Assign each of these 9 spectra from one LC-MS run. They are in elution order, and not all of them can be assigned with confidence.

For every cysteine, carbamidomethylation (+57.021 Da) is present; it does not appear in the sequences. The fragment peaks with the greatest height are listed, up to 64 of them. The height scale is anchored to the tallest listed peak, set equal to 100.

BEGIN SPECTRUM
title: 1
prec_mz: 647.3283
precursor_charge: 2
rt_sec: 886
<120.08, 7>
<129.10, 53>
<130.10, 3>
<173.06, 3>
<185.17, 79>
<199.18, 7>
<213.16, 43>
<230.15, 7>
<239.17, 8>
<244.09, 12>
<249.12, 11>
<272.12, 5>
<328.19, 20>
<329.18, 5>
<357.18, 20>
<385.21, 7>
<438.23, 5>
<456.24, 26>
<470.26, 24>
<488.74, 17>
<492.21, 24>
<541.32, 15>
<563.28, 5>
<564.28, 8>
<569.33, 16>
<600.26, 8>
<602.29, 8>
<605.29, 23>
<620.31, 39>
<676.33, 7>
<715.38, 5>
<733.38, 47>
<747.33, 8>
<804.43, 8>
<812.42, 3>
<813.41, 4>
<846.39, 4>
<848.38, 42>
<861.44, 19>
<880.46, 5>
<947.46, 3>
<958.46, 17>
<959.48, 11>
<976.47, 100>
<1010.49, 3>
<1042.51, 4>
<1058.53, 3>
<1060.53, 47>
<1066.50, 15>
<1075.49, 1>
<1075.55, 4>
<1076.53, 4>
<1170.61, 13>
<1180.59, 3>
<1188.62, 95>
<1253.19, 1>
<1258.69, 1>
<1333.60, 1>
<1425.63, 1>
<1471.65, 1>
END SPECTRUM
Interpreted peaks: nothing assigned
Possible identities: unassigned
Measured neutral mass: 1292.642 Da

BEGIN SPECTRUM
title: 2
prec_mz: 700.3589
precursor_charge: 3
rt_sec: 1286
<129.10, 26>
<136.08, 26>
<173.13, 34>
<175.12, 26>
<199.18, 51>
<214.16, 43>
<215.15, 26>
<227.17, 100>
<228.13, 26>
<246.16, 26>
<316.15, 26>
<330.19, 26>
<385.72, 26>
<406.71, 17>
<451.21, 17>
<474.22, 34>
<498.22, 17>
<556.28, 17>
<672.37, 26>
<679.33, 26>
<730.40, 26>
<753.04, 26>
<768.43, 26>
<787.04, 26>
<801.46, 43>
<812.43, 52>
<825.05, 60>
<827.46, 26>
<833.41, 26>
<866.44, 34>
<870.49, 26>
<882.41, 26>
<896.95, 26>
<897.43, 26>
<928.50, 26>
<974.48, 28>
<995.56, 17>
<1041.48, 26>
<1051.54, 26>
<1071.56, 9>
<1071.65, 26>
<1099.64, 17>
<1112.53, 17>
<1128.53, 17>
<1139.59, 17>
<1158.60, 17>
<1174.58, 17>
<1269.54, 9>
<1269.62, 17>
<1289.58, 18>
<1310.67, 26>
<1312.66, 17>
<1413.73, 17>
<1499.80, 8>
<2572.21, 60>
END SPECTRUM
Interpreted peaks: nothing assigned
Possible identities: no confident match
Measured neutral mass: 2098.055 Da

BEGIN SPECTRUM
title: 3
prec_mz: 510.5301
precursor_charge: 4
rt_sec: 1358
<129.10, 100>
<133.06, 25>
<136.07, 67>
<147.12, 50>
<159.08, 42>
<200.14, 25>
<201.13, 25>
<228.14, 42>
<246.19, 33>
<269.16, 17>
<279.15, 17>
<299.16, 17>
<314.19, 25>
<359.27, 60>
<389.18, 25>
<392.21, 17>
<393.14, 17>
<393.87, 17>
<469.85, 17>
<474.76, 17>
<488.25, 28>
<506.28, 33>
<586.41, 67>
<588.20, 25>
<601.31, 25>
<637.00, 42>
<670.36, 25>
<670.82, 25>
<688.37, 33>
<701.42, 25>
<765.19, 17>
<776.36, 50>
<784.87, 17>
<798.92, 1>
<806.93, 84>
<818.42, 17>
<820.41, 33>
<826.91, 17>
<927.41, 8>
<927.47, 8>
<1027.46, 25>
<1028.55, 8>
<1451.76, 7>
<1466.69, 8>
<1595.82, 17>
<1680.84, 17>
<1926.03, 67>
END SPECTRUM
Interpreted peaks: y3 +IVK = 359.27, y5 +NL = 586.41, y6 +D = 701.42, y13^2+ = 806.93, y16 +NAK = 1926.03, b2 +LN = 228.14, b14 = 1680.84, y1-H2O = 129.10, y13-NH3 = 1595.82, a2 = 200.14, precursor-NH3^4+ = 506.28, imm(Y) = 136.07
Possible identities:
1. LNAKPFFKDNYDNLIVK | 90%
Explained intensity: 44%; Measured neutral mass: 2038.091 Da; Residues the ladder does not order: A3-K4, P5-Y11, N13-L14, I15-K17

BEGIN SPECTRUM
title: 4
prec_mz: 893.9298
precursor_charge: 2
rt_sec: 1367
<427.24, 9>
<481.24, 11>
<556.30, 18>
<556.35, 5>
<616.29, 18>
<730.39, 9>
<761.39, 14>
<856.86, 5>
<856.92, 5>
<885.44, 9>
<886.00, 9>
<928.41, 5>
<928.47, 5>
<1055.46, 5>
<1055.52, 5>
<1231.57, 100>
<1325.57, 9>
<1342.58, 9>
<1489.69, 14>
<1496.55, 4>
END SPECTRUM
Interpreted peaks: y7 = 761.39, y11 = 1231.57, y11^2+ = 616.29, b5 = 556.30, y12-H2O = 1342.58
Possible identities:
1. AILEEPEDEPASIMSR | 60%
Measured neutral mass: 1785.845 Da

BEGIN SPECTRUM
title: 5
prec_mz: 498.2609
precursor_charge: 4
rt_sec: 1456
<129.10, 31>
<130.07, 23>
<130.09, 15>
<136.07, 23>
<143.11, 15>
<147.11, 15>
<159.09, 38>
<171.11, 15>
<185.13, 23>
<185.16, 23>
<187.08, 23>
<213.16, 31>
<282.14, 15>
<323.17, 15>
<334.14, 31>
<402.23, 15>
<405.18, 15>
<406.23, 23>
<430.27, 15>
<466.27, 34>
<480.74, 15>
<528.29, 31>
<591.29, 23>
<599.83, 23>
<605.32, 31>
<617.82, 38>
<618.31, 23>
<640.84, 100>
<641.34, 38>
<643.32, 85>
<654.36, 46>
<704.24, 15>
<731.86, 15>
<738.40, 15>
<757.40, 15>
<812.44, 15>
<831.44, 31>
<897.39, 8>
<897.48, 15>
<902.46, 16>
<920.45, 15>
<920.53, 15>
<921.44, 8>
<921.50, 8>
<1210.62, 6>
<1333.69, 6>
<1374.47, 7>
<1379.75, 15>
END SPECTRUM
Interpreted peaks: y1 +K = 147.11, y8 = 920.45, y11^2+ +DAK = 617.82, y13^2+ +DI = 731.86, b5 = 528.29, b6 +D = 643.32, y1-NH3 = 130.09, y6-H2O^2+ = 323.17, y8-H2O = 902.46, b7-H2O = 738.40, imm(W) = 159.09
Possible identities:
1. KWAAADIDAKWAATSWAK | 50%
Measured neutral mass: 1989.014 Da

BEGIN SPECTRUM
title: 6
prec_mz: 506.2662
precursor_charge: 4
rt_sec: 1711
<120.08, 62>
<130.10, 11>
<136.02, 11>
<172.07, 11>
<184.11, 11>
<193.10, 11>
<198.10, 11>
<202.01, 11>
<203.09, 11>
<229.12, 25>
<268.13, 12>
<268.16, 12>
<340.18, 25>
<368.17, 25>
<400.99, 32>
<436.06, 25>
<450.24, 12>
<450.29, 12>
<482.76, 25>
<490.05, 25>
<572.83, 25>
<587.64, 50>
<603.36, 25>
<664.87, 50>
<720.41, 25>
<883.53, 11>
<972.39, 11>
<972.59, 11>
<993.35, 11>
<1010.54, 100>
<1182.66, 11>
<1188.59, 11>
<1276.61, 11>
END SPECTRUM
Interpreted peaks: nothing assigned
Possible identities: no confident match
Measured neutral mass: 2021.036 Da

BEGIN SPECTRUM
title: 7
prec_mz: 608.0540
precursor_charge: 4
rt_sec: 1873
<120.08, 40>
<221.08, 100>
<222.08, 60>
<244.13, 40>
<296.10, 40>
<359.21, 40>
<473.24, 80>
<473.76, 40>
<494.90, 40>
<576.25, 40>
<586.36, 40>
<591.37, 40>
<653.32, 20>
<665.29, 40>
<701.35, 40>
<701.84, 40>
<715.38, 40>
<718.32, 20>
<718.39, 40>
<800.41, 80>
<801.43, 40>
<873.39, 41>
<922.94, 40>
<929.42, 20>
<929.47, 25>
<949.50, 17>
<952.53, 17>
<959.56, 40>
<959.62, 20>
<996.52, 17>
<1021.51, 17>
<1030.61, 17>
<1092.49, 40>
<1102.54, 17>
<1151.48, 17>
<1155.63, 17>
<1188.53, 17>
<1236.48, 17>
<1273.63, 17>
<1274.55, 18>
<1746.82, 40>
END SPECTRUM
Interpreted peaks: y3 +PSR = 359.21, y4 +N = 473.24, y7 +DVL = 800.41, y8 +E = 929.47, b5 = 653.32, b8 +PFV = 996.52, imm(F) = 120.08
Possible identities:
1. KICNHPFVFEEVEDVLNPSR | 90%
Explained intensity: 21%; Measured neutral mass: 2428.187 Da; Residues the ladder does not order: K1-H5, P6-V8, F9-V12, D14-L16, P18-R20

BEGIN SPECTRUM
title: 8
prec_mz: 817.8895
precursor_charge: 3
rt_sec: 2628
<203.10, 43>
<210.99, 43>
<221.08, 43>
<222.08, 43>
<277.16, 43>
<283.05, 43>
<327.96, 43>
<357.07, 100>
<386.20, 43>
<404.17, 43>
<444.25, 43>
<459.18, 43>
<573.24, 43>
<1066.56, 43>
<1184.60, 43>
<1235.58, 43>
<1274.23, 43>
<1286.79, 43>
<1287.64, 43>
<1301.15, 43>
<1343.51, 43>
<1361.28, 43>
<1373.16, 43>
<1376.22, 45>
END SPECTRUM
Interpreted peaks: nothing assigned
Possible identities: none found
Measured neutral mass: 2450.647 Da

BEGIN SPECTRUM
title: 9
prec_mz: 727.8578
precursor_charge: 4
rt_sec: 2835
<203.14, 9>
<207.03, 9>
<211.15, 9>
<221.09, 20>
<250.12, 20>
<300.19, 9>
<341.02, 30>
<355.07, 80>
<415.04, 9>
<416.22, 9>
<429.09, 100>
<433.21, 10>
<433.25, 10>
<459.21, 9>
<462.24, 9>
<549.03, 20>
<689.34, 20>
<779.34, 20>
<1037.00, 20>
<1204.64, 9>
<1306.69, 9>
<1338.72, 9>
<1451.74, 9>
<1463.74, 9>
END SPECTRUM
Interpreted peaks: nothing assigned
Possible identities: none found
Measured neutral mass: 2907.402 Da

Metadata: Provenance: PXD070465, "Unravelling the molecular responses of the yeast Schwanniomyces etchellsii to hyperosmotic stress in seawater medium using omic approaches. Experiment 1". Schwanniomyces etchellsii was grown in freshwater-based (YPD) or seawater-based (SW-YPD) medium and sampled at different growth stages. Proteomes were compared to find molecular features behind its halotolerance. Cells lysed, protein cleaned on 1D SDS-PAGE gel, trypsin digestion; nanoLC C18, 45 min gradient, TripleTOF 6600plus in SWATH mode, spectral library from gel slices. Cleaved with trypsin. Note that the instrument was TripleTOF 6600+.